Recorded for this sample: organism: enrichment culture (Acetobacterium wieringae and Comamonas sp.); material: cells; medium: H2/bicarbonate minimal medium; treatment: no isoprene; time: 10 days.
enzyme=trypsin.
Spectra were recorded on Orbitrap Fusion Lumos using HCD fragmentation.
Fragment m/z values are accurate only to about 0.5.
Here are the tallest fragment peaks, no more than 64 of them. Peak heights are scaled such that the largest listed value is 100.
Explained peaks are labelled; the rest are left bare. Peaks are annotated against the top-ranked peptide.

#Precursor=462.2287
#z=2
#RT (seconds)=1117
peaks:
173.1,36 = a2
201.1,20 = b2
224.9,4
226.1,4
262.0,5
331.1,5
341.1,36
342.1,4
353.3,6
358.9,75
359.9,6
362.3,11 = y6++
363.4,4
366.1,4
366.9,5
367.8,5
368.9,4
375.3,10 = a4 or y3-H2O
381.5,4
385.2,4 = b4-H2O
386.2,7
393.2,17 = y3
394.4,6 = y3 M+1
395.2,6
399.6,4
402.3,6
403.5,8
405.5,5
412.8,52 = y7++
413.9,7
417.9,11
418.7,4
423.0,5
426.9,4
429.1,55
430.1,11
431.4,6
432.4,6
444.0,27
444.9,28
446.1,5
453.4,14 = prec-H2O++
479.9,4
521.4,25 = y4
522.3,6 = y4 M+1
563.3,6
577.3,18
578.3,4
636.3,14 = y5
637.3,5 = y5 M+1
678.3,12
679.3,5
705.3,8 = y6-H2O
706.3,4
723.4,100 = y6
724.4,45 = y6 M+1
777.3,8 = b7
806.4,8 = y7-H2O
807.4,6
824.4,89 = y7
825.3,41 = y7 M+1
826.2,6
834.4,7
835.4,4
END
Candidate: VTSDKMDK (secure)
PTMs: none
Measured neutral mass: 922.443 Da
Order not shown by the fragments: M6-D7